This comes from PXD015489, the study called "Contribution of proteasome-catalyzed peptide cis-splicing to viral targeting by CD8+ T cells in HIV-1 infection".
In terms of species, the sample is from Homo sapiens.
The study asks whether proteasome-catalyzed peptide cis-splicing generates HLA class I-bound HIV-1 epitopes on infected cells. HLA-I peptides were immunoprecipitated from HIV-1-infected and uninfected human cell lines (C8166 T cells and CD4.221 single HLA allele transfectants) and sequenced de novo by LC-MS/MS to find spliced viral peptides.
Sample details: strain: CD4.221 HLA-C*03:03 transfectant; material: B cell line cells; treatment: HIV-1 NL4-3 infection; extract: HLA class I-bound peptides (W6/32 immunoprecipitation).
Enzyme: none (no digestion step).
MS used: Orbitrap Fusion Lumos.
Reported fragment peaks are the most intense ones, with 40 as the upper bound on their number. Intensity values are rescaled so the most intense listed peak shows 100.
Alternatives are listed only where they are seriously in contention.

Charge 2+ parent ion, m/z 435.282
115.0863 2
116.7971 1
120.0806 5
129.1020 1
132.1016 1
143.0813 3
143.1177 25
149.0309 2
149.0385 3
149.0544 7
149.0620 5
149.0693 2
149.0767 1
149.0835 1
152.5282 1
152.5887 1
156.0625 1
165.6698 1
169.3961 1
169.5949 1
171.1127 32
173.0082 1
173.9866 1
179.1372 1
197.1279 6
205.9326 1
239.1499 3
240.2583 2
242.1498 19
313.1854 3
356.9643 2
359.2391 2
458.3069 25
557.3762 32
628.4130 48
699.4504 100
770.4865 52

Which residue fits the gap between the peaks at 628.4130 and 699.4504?
The residue mass of alanine (A) is 71.0371, which matches the gap of 71.0374.

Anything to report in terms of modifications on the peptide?
None to report.

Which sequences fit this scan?
1. VAAAVVRAL: firm, 99%

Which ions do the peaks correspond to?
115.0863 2 int AA-CO
116.7971 1 n/a
120.0806 5 n/a
129.1020 1 n/a
132.1016 1 y1+
143.0813 3 int AA
143.1177 25 a2+
149.0309 2 n/a
149.0385 3 n/a
149.0544 7 n/a
149.0620 5 n/a
149.0693 2 n/a
149.0767 1 n/a
149.0835 1 n/a
152.5282 1 n/a
152.5887 1 n/a
156.0625 1 n/a
165.6698 1 n/a
169.3961 1 n/a
169.5949 1 n/a
171.1127 32 b2+
173.0082 1 n/a
173.9866 1 n/a
179.1372 1 n/a
197.1279 6 n/a
205.9326 1 n/a
239.1499 3 n/a
240.2583 2 n/a
242.1498 19 b3+
313.1854 3 b4+
356.9643 2 n/a
359.2391 2 y3+
458.3069 25 y4+
557.3762 32 y5+
628.4130 48 y6+
699.4504 100 y7+
770.4865 52 y8+

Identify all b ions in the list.
b2, b3 and b4.

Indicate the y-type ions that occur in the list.
y1, y3, y4, y5, y6, y7 and y8.

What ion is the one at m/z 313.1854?
That's b4+ at m/z 313.1854, in other words the first 4 residues (VAAA), charge 1+.